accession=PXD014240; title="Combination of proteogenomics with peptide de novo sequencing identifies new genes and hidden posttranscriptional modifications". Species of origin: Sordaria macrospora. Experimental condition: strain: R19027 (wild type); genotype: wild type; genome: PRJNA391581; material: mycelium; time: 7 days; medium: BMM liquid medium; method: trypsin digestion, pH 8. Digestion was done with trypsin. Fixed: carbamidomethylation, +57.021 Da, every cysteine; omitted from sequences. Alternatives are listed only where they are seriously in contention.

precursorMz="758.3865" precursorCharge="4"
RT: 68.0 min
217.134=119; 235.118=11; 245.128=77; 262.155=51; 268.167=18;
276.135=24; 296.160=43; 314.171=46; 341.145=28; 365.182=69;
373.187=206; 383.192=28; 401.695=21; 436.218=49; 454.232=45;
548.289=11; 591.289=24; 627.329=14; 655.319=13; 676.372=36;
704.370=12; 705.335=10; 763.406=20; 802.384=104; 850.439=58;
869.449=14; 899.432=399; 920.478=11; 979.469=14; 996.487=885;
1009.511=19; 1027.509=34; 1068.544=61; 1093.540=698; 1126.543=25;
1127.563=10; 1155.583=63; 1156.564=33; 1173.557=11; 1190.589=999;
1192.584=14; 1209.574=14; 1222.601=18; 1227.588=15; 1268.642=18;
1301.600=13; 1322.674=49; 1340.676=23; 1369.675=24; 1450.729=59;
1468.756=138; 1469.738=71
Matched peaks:
| m/z | ion |
|---|---|
| 1190.589 | y12 |
| 996.487 | y10 |
| 1093.540 | y11 |
| 899.432 | y9 |
| 373.187 | QPF internal |
| 1468.756 | b14 |
| 217.134 | PF-CO internal |
| 802.384 | y8 |
| 245.128 | PF internal |
| 1450.729 | b14-H2O |
| 1322.674 | b13-H2O |
| 314.171 | b3 |
| 454.232 | b5-H2O |
| 296.160 | b3-H2O |
| 383.192 | b4-H2O |
| 1126.543 | b11 |
| 276.135 | FQ internal |
| 591.289 | y6 |
| 1340.676 | b13 |
| 401.695 | y8²⁺ |
| 1009.511 | b19-NH3²⁺ |
| 1227.588 | b12 |
| 1209.574 | b12-H2O |
| 979.469 | y10-NH3 |
| 1301.600 | y13-NH3 |
| 235.118 | PH internal |
| 1173.557 | y12-NH3 |
| 705.335 | y7 |
Candidates, best first:
1. EALSAFSSPHVTIQPFQPPPPPNSASGNR | 90%
Elemental formula: C135H204N38O42
Monoisotopic mass: 3029.4995 Da
Mass error: +5.7 ppm
Share of listed intensity explained: 85%
Bonds covered: 12 of 28
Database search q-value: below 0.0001
Organism: Sordaria macrospora
Observed mass: 3029.517 Da